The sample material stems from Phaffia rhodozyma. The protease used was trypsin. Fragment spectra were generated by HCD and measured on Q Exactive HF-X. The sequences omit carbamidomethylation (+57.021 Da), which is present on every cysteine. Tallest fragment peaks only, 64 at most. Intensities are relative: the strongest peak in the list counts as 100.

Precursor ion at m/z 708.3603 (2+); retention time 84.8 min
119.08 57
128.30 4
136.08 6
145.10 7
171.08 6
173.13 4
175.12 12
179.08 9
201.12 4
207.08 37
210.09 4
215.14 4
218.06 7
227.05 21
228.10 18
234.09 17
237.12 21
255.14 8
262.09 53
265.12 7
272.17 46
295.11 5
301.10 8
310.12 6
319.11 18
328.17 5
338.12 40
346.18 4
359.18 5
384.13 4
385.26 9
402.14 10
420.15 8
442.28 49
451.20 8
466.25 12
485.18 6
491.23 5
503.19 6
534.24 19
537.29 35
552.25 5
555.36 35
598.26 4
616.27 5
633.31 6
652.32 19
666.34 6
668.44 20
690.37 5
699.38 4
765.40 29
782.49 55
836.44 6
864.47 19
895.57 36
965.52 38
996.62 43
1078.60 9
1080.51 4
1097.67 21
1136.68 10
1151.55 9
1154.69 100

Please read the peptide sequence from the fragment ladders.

Precursor m/z 708.3603, charge 2+, neutral mass 1414.706 Da.

y ladder, starting at 19.018 for water plus a proton, read from the C-terminus:
y1 175.12: +156.10 = R
y ion 466.25: +291.13 = possibly Q + Y (order not shown)
y ion 537.29: +71.04 = A
y ion 652.32: +115.03 = D
y ion 765.40: +113.08 = L/I
y ion 864.47: +99.07 = V
y ion 965.52: +101.05 = T
y ion 1078.60: +113.08 = L/I
From the final y ion to the full peptide (MH+): 337.11 = an open gap

In the b series, reading runs from the N-terminus and begins at a proton (1.007):
b1 207.08: +206.07 = Y with the terminal +43.01
b2 338.12: +131.04 = M
b3 451.20: +113.08 = L/I
b4 552.25: +101.05 = T

So far the sequence reads (carb)-YMLTVLDA(291.13 Da)R, with masses in place of the unread parts. Mass does not tell L from I, so L stands for either.

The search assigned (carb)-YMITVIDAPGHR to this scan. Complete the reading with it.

Gap 291.13 -> PGH (291.133)
Whole peptide: calculated 1414.703 Da, measured 1414.706.

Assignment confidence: very likely, 85%
Assignments: y1 = 175.12, y4 = 466.25, y5 = 537.29, y6 = 652.32, y7 = 765.40, y8 = 864.47, y9 = 965.52, y10 = 1078.60, b1 = 207.08, b2 = 338.12, b3 = 451.20, b4 = 552.25, b4-H2O = 534.24, b5-H2O = 633.31, a1 = 179.08, a2 = 310.12, int. MIT-H2O = 328.17, int. MIT = 346.18, imm(Y) = 136.08